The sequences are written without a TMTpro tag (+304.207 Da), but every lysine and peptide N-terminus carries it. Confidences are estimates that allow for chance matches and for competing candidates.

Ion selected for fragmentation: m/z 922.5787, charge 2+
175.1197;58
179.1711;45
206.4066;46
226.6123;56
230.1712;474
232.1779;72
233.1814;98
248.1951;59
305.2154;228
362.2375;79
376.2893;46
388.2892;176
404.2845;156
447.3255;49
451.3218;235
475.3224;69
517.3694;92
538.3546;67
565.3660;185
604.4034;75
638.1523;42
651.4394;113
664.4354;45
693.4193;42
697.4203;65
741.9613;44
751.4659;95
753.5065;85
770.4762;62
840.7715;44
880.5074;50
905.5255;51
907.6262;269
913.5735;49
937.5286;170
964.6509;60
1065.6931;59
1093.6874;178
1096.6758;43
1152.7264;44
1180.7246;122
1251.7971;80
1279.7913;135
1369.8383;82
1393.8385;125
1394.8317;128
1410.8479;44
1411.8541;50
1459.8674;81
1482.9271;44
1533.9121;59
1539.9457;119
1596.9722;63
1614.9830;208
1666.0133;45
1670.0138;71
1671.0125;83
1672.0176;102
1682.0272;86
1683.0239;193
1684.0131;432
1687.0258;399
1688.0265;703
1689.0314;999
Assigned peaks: y1 at 451.3218, y2 at 565.3660, y3 at 664.4354, y4 at 751.4659, y5 at 880.5074, y6 at 937.5286, y7 at 1369.8383, y8 at 1482.9271, y8++ at 741.9613, b1 at 362.2375, b2 at 475.3224, b3 at 907.6262, b4 at 964.6509, b5 at 1093.6874, b6 at 1180.7246, b7 at 1279.7913, b8 at 1393.8385, b8++ at 697.4203, a2 at 447.3255, a5 at 1065.6931, a6 at 1152.7264, a7 at 1251.7971, precursor-H2O++ at 913.5735, intact tag at 305.2154, b8 13C at 1394.8317
Peptide: GLKGESVNK, firm
Mods: only the fixed ones
Elemental formula: C63[13C]21H145N15[15N]6O23
Calculated monoisotopic mass: 1843.1349 Da
Share of listed intensity explained: 32%
Bonds covered: 8 of 8
Measured neutral mass: 1843.143 Da
Order not fixed by the main ion series: none

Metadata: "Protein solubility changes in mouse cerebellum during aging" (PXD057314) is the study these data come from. Taxon: Mus musculus. The study examines how protein solubility in mouse cerebellum changes with age, profiling soluble and insoluble (insolubilome) tissue fractions. Samples were pooled in one 18-plex TMT set, and each run is one basic pH reverse phase fraction of that pooled mix. Sample details: run type: fraction series; material: cerebellum; fraction: 20. Digestion protease: trypsin. These are HCD spectra acquired on Orbitrap Exploris 480.